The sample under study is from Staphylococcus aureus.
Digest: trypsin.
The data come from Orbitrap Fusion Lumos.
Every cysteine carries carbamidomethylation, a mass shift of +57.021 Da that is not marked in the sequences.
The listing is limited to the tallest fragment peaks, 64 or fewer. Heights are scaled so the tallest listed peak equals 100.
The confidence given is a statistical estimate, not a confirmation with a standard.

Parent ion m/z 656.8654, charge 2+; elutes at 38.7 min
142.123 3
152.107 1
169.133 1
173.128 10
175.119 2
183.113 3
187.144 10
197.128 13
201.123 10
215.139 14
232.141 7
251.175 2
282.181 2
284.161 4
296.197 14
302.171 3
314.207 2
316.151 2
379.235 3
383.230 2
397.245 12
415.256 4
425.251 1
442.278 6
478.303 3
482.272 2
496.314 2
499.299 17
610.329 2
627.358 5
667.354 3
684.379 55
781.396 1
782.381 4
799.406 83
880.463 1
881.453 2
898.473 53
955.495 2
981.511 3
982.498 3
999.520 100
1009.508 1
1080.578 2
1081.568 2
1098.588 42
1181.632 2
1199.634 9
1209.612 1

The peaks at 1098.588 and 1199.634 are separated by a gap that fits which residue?
That is a gap of 101.046, so it matches threonine (T) (residue mass 101.048).

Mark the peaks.
mz,ion
175.12,y1 +R
232.14,y2 +G
442.28,y4 +PI
499.30,y5 +G
627.36,y6 +Q
684.38,y7 +G
799.41,y8 +D
898.47,y9 +V
999.52,y10 +T
1098.59,y11 +V
1199.63,y12 +T
215.14,b2 +LT
314.21,b3 +V
415.26,b4 +T
425.25,y4-NH3
482.27,y5-NH3
610.33,y6-NH3
667.35,y7-NH3
781.40,y8-H2O
782.38,y8-NH3
880.46,y9-H2O
881.45,y9-NH3
981.51,y10-H2O
982.50,y10-NH3
1080.58,y11-H2O
1181.63,y12-H2O
197.13,b2-H2O
296.20,b3-H2O
397.25,b4-H2O
496.31,b5-H2O
187.14,a2
173.13,int TV-CO
183.11,int TV-H2O
201.12,int TV
284.16,int TVT-H2O
302.17,int TVT
316.15,int TVD

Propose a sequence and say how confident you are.
LTVTVDGQGPIGR (near certain, 99%)

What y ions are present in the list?
y1, y2, y4, y5, y6, y7, y8, y9, y10, y11 and y12.

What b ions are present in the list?
b2, b3 and b4.